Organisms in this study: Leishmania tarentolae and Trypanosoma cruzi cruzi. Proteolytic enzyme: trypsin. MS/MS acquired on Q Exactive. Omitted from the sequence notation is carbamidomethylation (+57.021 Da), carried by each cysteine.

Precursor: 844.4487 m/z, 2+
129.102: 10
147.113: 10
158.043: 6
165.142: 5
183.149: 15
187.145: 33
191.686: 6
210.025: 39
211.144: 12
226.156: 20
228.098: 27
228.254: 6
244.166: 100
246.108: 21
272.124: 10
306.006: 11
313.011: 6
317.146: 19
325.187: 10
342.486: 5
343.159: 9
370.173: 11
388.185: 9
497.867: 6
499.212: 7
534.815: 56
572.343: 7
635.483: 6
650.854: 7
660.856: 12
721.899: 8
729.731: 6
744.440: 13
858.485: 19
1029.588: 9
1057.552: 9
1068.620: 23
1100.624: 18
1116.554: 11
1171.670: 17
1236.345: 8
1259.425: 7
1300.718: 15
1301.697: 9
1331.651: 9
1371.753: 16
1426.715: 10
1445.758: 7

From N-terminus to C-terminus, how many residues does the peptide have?
Its length is 17 residues.

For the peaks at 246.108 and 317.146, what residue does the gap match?
The spacing comes out at 71.038. That corresponds to alanine (A), residue mass 71.037.

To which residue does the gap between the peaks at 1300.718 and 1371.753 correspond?
Subtraction gives 71.035, which matches the residue mass of alanine (A) (71.037).

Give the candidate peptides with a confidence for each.
SSAAAEAAQ(+0.98)TKVQSIPK
Certainty: good, 95%

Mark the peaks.
| m/z | ion |
|---|---|
| 129.102 | y1-H2O |
| 147.113 | y1 |
| 183.149 | internal IP-CO |
| 211.144 | internal IP |
| 226.156 | y2-H2O |
| 228.098 | b3-H2O |
| 244.166 | y2 |
| 246.108 | b3 |
| 272.124 | internal AAE |
| 317.146 | b4 |
| 343.159 | internal AAAE |
| 370.173 | b5-H2O |
| 388.185 | b5 |
| 499.212 | b6-H2O |
| 572.343 | y5 |
| 650.854 | y12++ |
| 721.899 | y14++ |
| 1029.588 | y9 |
| 1100.624 | y10 |
| 1116.554 | b12 |
| 1171.670 | y11 |
| 1300.718 | y12 |
| 1331.651 | b14 |
| 1371.753 | y13 |
| 1426.715 | b15-H2O |